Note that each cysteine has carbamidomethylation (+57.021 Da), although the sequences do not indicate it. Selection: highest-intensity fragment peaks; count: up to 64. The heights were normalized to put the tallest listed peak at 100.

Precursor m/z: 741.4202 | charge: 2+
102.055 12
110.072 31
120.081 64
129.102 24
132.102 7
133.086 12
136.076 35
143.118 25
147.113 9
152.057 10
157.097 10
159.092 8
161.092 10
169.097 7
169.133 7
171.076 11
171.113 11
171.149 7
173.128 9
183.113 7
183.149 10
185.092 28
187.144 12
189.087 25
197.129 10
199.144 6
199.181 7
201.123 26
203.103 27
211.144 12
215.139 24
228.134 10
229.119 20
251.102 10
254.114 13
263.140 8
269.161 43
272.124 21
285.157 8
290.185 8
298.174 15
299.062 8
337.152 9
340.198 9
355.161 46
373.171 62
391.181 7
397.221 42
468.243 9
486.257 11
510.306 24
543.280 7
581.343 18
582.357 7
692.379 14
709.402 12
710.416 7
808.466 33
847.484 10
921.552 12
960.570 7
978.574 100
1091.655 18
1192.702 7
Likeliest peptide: STTTIGLVQALGAHL
Chance of being right: 0.99
Chemical formula: C65H112N18O21 | Explained intensity: 59% | Bonds covered: 13 of 14 | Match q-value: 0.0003 | Protein match: C-1-tetrahydrofolate synthase, cytoplasmic (Mthfd1, Q922D8) | Position in protein: 387-401 | Species: Mus musculus | Residues the ladder does not order: S1-T2
Annotated peaks:
m/z 110.072: immonium H
m/z 132.102: y1
m/z 143.118: int(IG-CO)
m/z 161.092: a2
m/z 171.076: b2-H2O
m/z 171.113: int(IG)
m/z 185.092: int(TT-H2O)
m/z 187.144: int(TI-CO)
m/z 189.087: b2
m/z 197.129: int(TI-H2O)
m/z 203.103: int(TT)
m/z 215.139: int(TI)
m/z 228.134: int(VQ)
m/z 269.161: y2
m/z 272.124: b3-H2O
m/z 340.198: y3
m/z 373.171: b4-H2O
m/z 391.181: b4
m/z 397.221: y4
m/z 486.257: b5-H2O
m/z 510.306: y5
m/z 543.280: b6-H2O
m/z 581.343: y6
m/z 692.379: y7-NH3
m/z 709.402: y7
m/z 808.466: y8
m/z 921.552: y9
m/z 978.574: y10
m/z 1091.655: y11
m/z 1192.702: y12

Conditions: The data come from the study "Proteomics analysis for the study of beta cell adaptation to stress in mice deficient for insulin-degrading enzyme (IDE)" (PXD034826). This one is from Mus musculus. Islets (~100 per mouse) lysed in RIPA, ethanol-precipitated, reduced/alkylated (TCEP/CAA), trypsin digested; nanoLC on 50 cm C18 column, 180 min gradient, Q Exactive Plus, top-10 data-dependent HCD, triplicate injections. Recorded for this sample: strain: NOD; material: pancreatic islets. Digestion of the proteins employed trypsin. Where isotope peaks gave a fragment's charge, it was converted to its singly charged m/z.